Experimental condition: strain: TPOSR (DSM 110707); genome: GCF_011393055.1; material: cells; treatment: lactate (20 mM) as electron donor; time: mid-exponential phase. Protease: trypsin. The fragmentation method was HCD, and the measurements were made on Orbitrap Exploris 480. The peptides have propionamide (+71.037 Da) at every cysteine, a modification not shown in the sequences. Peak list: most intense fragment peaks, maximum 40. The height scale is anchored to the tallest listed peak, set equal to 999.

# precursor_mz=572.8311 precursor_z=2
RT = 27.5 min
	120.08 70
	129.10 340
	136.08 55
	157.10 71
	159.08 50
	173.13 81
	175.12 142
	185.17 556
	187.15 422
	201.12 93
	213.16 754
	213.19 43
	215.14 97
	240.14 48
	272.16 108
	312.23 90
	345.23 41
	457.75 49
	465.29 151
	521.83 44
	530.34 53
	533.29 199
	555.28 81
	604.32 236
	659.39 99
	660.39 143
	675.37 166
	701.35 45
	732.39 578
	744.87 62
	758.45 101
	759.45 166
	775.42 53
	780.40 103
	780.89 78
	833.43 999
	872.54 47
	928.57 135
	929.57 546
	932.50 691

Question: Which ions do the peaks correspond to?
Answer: 159.08 int(TG) | 173.13 int(VT-28) | 175.12 y(1) | 185.17 a(2) | 201.12 int(VT) | 213.16 b(2) | 312.23 b(3) | 345.23 y(3) | 457.75 y(10)-18^2+ | 533.29 y(5) | 604.32 y(6) | 675.37 y(7) | 732.39 y(8) | 833.43 y(9) | 932.50 y(10)

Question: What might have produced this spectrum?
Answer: VLVTGAAGMLGR
Certainty: 0.99